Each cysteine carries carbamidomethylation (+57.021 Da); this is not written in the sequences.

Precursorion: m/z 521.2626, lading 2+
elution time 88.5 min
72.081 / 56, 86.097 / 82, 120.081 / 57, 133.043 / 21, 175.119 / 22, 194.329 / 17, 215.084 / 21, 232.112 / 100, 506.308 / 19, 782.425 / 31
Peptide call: CVFELFAR, very likely, 90%
Modifications: only the fixed ones
Molecular formula: C48H72N12O12S
Theoretical neutral mass: 1040.5113 Da
Mass error: -0.7 ppm
Explained intensity: 91%
Backbone bonds with an ion: 3 of 7
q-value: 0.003
Annotated peaks: 72.081: imm(V), 86.097: imm(L/I), 120.081: imm(F), 133.043: a1, 175.119: y1, 232.112: a2, 506.308: y4, 782.425: y6

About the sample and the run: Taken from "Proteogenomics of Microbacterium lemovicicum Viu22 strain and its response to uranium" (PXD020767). Organism(s): Microbacterium sp. LEw-1055. Experimental condition: strain: Viu22. Digestion of the proteins employed trypsin. Which instrument? Q Exactive HF.